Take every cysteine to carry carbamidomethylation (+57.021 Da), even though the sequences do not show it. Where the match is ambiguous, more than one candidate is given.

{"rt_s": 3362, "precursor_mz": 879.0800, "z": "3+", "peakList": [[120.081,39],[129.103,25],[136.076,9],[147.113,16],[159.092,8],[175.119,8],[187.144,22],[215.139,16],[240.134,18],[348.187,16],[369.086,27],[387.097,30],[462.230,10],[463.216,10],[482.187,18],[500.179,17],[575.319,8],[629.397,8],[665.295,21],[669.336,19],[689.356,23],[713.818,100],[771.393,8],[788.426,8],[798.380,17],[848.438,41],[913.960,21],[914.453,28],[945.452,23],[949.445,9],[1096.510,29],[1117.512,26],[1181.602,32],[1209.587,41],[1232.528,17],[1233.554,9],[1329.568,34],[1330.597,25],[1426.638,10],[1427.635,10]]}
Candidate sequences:
1) FDNDRTISFIPPDGDFELMSYR - 0.90
Modifications: none
Elemental formula: C118H171N29O38S
Precursor neutral mass: 2634.218 Da
Order taken from the database: F1-S8, G14-D15, L18-Y21
Fragment matches: imm F (120.081); imm Y (136.076); y1 (175.119); int. TI-CO (187.144); int. TI (215.139); int. PPDGD (482.187); y11^2+ (665.295); y5 (669.336); y12^2+ (713.818); y6 (798.380); y7 (945.452); b8 (949.445); b9 (1096.510); y9 (1117.512); a10 (1181.602); b10 (1209.587); y10 (1232.528); y11 (1329.568); y12 (1426.638); y12 isotope (1427.635)

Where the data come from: The sample comes from Homo sapiens. The enzyme used for digestion was trypsin. These are HCD spectra.